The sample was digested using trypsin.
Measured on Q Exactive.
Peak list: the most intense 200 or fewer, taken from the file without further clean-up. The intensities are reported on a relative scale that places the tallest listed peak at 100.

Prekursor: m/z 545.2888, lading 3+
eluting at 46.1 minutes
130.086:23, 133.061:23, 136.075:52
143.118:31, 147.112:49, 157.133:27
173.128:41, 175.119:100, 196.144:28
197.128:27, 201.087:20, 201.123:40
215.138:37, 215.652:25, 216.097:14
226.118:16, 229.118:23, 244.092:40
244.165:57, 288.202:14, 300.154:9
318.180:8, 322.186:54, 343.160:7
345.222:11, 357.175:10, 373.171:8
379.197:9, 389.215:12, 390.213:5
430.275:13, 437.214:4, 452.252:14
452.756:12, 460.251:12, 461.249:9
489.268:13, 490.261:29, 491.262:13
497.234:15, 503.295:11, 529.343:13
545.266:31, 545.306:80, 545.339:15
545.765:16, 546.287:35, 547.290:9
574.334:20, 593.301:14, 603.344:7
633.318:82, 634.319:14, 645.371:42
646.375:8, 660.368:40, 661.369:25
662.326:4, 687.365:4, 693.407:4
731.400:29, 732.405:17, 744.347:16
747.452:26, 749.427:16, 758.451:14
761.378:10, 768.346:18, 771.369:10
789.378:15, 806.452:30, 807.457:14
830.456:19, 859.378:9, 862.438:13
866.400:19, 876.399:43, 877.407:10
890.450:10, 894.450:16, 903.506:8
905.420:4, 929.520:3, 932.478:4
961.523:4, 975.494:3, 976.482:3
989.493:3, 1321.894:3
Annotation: y7 = 633.318 | y2 = 244.165 | y1 = 147.112 | y9 = 876.399 | b7 = 645.371 | y1-NH3 = 130.086 | b6 = 574.334 | b3-NH3 = 226.118 | y8-NH3 = 744.347 | b13-NH3++ = 593.301 | y7 M+1 = 634.319 | b8 = 758.451 | y5 = 489.268 | internal GFIA = 389.215 | b5 = 503.295 | y8 = 761.378 | y9 M+1 = 877.407 | internal LDQ = 357.175 | internal ALD = 300.154 | y9-NH3 = 859.378 | internal GFI = 318.180 | b7 M+1 = 646.375 | internal GSTP = 343.160 | b4 = 390.213 | y10 = 989.493
First choice: GKGFIAALDQSGGSTPK 99%
Modifications: none | Monoisotopic mass: 1632.8471 Da | Observed mass: 1632.845 Da